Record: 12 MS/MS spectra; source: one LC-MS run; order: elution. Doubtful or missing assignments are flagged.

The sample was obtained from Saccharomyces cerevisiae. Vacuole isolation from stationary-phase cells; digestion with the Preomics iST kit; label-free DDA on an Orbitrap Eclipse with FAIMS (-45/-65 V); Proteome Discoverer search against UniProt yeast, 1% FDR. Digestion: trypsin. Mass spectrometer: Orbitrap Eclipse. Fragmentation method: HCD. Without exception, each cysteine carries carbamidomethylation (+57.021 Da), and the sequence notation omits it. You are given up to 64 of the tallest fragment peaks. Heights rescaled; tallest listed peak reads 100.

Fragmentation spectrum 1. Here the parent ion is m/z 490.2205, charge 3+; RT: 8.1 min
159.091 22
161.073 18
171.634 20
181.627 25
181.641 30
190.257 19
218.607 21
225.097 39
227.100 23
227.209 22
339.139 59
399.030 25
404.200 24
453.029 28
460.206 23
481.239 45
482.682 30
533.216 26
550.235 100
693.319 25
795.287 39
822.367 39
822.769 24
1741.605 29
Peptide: SHNPGGPENDM[Oxidation]GIK - high
Cleavage: one end was not made by the enzyme
Order not shown by the fragments: S1-H2, P4-G6, N9-K14
Peak labels: 550.235 -> b6, 339.139 -> b3, 225.097 -> b2, 822.367 -> y7, 693.319 -> y6, 227.100 -> int PE, 460.206 -> y8(2+)

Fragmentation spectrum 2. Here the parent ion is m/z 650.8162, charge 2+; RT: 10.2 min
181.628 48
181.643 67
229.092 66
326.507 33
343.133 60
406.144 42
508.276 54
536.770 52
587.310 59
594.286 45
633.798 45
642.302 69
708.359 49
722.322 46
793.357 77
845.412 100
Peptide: NNNLHEAPTYK - very high
Cleavage: one end was not made by the enzyme
Order not shown by the fragments: P8-K11
Peak labels: 845.412 -> y7, 793.357 -> b7, 642.302 -> precursor-NH3(2+), 229.092 -> b2, 343.133 -> b3, 508.276 -> y4, 536.770 -> y9(2+), 708.359 -> y6, 722.322 -> b6

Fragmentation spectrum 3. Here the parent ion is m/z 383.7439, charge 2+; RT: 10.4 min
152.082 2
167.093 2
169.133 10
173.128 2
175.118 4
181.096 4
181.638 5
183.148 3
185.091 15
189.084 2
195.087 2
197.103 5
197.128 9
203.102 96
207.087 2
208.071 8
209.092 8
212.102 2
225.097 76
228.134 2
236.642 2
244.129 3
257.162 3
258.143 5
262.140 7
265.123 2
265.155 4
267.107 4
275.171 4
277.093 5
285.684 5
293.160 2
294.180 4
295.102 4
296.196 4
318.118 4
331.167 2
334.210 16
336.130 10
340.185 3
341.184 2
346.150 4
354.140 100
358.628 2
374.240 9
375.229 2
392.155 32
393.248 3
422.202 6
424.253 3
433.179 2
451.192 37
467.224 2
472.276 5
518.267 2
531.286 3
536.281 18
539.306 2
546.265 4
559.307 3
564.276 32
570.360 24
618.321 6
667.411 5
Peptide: VPPVVQK - very low
Peak labels: 570.360 -> y5, 334.210 -> y6(2+), 169.133 -> a2, 374.240 -> y3, 197.128 -> b2, 258.143 -> y2-NH3, 667.411 -> y6, 285.684 -> y5(2+), 294.180 -> b3, 275.171 -> y2, 393.248 -> b4, 257.162 -> y2-H2O, 375.229 -> precursor-NH3(2+)

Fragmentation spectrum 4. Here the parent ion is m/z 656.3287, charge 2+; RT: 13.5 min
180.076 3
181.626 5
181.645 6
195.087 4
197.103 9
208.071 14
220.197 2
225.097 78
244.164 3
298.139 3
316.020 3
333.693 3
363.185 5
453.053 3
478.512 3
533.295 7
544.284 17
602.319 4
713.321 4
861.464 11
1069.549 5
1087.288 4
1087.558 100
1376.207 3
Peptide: SHPEAGSIGISEK - high
Cleavage: one end was not made by the enzyme
Order not shown by the fragments: S1-H2, P3-E4, A5-I8, G9-I10, S11-K13
Peak labels: 1087.558 -> y11, 225.097 -> b2, 544.284 -> y11(2+), 861.464 -> y9, 197.103 -> a2, 533.295 -> y5, 363.185 -> y3, 1069.549 -> y11-H2O, 298.139 -> int PEA

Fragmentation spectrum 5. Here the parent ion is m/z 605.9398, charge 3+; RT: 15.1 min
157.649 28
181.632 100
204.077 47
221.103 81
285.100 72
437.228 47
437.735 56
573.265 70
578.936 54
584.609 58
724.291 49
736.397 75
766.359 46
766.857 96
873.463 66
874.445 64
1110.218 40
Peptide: M[Oxidation]HGTGDDNVHFQNSLK - low
Peak labels: 221.103 -> b2-CH4SO, 736.397 -> y6, 285.100 -> b2, 873.463 -> y7, 584.609 -> precursor-CH4SO(3+), 437.228 -> y7(2+), 766.359 -> y14(2+)

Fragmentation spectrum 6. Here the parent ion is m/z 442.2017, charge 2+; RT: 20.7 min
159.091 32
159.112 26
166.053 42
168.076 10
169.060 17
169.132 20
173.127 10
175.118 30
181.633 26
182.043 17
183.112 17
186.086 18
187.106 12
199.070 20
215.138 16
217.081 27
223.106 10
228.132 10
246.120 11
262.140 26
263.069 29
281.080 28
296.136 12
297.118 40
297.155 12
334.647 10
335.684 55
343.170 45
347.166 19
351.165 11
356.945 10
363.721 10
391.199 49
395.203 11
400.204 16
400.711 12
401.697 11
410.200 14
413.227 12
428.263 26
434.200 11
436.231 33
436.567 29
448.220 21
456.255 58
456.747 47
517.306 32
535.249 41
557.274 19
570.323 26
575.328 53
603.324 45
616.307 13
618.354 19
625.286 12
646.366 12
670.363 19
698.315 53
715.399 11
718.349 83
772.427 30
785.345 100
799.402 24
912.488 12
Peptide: RGEIFDM[Oxidation] - high
Cleavage: one end was not made by the enzyme
Order not shown by the fragments: R1-E3
Peak labels: 718.349 -> b6, 456.255 -> b4, 575.328 -> a5, 603.324 -> b5, 343.170 -> b3, 166.053 -> y1, 263.069 -> y2-H2O, 281.080 -> y2, 217.081 -> y2-CH4SO, 428.263 -> a4, 410.200 -> precursor-CH4SO(2+), 351.165 -> b6-NH3(2+)

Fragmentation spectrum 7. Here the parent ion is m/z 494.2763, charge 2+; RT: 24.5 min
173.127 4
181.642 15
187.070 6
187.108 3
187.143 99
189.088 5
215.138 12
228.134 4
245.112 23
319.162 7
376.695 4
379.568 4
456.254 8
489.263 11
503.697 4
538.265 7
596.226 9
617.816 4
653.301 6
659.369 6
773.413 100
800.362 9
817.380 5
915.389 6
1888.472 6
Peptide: TIGGGIGIGDK - moderate
Peak labels: 773.413 -> y9, 187.143 -> a2, 245.112 -> y2-NH3, 215.138 -> b2, 489.263 -> y5, 319.162 -> y3, 659.369 -> y7, 228.134 -> int IGG

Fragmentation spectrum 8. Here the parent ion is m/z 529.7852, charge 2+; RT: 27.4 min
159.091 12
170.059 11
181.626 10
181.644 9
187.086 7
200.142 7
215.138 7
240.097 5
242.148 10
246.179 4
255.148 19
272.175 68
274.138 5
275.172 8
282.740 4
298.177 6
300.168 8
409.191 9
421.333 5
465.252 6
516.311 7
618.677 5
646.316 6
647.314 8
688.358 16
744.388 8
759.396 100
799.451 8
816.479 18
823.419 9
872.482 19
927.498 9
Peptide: WIAGDIQGAK - very high
Cleavage: one end was not made by the enzyme
Order not shown by the fragments: G4-D5, I6-Q7, G8-K10
Peak labels: 759.396 -> y8, 272.175 -> a2, 872.482 -> y9, 688.358 -> y7, 159.091 -> W immonium, 242.148 -> int IQ, 275.172 -> y3, 300.168 -> b2, 516.311 -> y5

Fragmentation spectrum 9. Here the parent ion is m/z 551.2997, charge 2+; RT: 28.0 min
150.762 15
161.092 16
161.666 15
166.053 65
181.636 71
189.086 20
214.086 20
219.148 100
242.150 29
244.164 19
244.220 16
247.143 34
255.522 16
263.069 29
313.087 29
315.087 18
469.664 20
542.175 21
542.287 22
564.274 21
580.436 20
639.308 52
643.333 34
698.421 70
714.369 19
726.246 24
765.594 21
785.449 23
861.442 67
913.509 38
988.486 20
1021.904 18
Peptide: STGASPPIFPK - high
Cleavage: one end was not made by the enzyme
Order not shown by the fragments: S1-T2, G3-A4, P6-F9, P10-K11
Peak labels: 698.421 -> y6, 913.509 -> y9, 785.449 -> y7, 542.287 -> precursor-H2O(2+), 189.086 -> b2, 244.164 -> y2, 161.092 -> a2

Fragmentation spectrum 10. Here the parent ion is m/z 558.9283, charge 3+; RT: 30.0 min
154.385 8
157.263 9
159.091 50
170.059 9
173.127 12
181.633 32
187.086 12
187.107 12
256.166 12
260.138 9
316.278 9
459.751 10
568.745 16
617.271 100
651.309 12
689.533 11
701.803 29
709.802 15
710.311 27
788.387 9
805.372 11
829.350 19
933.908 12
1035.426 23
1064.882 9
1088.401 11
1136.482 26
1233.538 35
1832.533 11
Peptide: VGVWPTDDSHYAAEK - high
Cleavage: one end was not made by the enzyme
Order not shown by the fragments: V1-V3, S9-K15
Peak labels: 617.271 -> y11(2+), 159.091 -> W immonium, 1233.538 -> y11, 701.803 -> y12-NH3(2+), 710.311 -> y12(2+), 1136.482 -> y10, 1035.426 -> y9, 568.745 -> y10(2+), 256.166 -> b3, 805.372 -> y7

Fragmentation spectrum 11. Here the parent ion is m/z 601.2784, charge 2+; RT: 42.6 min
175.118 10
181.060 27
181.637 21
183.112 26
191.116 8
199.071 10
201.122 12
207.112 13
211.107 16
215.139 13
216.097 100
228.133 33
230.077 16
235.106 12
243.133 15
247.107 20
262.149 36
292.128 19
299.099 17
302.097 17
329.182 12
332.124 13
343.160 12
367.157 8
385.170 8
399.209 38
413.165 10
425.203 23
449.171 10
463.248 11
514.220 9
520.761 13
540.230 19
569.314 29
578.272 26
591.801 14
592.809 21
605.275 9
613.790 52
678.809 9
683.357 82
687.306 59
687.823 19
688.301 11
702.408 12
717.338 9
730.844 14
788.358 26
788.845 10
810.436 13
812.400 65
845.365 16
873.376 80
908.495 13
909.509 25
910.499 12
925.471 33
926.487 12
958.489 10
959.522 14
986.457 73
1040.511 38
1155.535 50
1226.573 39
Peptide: SQIWFDYDK - very high
Cleavage: one end was not made by the enzyme
Order not shown by the fragments: S1-Q2, W4-F5, Y7-K9
Peak labels: 216.097 -> b2, 873.376 -> y6, 986.457 -> y7, 425.203 -> y3, 540.230 -> y4, 329.182 -> b3, 199.071 -> b2-NH3

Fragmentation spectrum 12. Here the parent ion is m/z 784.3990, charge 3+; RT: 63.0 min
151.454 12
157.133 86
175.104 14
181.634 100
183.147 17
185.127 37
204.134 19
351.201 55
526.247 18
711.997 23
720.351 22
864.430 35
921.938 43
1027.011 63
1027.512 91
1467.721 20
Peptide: ALNPIDFITHQLCNSYIFGK - high
Cleavage: one end was not made by the enzyme
Order not shown by the fragments: A1-L2, P4-I5, F7-I8, T9-I17, G19-K20
Peak labels: 1027.512 -> y17(2+)+i, 157.133 -> a2, 1027.011 -> y17(2+), 351.201 -> y3, 921.938 -> y15(2+), 185.127 -> b2, 864.430 -> y14(2+), 1467.721 -> y12, 204.134 -> y2